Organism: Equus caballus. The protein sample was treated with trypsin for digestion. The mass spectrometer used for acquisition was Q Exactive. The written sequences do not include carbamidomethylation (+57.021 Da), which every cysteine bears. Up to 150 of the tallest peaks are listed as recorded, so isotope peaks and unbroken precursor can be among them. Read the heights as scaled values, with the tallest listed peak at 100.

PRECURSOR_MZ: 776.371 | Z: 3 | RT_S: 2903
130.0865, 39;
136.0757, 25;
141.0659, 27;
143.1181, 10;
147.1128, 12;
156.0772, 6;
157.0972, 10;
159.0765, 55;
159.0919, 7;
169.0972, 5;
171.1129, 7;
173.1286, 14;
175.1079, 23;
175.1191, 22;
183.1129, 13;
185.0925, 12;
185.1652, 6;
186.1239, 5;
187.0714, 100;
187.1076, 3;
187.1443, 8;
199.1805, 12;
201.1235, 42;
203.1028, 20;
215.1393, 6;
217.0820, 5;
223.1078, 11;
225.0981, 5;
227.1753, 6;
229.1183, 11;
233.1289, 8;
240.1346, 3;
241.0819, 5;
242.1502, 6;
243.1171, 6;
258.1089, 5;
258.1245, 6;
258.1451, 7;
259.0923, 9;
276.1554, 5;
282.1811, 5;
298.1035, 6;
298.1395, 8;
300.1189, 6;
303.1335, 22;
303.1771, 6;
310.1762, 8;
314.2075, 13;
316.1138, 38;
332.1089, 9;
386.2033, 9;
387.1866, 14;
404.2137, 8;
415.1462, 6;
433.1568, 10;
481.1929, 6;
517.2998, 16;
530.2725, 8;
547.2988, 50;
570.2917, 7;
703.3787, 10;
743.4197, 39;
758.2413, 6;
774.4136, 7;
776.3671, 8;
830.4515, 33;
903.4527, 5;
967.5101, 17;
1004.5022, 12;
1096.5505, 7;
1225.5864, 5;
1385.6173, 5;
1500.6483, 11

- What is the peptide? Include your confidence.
  GEEVSLLVDCEEHSPVPFQR
Probability correct: 99%

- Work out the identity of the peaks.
  b2: 187.07
a2: 159.08
y4: 547.30
internal-SL: 201.12
y6: 743.42
b3: 316.11
y7: 830.45
y1: 175.12
y8: 967.51
internal-SL-CO: 173.13
internal-SLL: 314.21
internal-SL-H2O: 183.11
internal-LL-CO: 199.18
internal-SP: 185.09
internal-EV: 229.12
y12: 1500.65
internal-SP-CO: 157.10
internal-EE: 259.09
y4-NH3: 530.27
parent+++: 776.37
y9: 1096.55
internal-LL: 227.18
b3-H2O: 298.10
y2: 303.18
internal-EE-H2O: 241.08
y10: 1225.59
internal-HS: 225.10
internal-VS-H2O: 169.10
y11: 1385.62
internal-VS: 187.11

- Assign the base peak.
  The peak at m/z 187.0714 is b2: the first 2 residues (GE), charge 1+.